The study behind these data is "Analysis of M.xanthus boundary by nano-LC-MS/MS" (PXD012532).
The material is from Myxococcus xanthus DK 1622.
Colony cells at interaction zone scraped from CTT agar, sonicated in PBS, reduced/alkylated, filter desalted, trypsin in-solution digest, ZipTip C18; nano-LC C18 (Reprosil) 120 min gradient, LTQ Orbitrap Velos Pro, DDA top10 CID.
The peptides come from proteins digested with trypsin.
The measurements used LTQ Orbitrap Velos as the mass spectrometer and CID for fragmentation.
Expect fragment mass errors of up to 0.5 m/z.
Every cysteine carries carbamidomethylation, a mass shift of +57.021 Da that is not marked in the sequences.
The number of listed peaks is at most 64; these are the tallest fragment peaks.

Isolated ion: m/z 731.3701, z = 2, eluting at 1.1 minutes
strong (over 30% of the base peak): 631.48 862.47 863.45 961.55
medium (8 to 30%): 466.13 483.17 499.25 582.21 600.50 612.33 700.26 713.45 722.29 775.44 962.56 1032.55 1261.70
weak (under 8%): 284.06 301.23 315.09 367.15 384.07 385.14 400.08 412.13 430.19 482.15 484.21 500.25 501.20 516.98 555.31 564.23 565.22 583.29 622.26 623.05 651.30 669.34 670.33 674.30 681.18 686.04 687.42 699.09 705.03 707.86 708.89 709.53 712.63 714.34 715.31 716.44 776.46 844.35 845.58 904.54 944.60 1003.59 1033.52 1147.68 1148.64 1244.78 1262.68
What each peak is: y2 at 284.06, y3 at 385.14, y4 at 499.25, y5 at 612.33, y6 at 775.44, y7 at 862.47, y8 at 961.55, y9 at 1032.55, y10 at 1147.68, y11 at 1261.70, y11^2 at 631.48, b3 at 315.09, b4 at 430.19, b5 at 501.20, b6 at 600.50, b7 at 687.42, y3-H2O at 367.15, y8-NH3 at 944.60, b4-H2O at 412.13, b5-H2O at 483.17, b6-H2O at 582.21, b7-H2O at 669.34, b7-NH3 at 670.33, precursor-H2O^2 at 722.29, y4+i at 500.25, y6+i at 776.46, y7+i at 863.45, y8+i at 962.56, y9+i at 1033.52, y10+i at 1148.64, y11+i at 1262.68
Proposed sequence: TVNDAVSYINTHK (0.99)
PTMs: none; Calculated mass: 1460.7260 Da; Error: -0.2 ppm; Cleavages seen: 10 of 12; Source protein: Acyl carrier protein (acpP, Q1D342); Organism: Myxococcus xanthus; Neutral mass: 1460.726 Da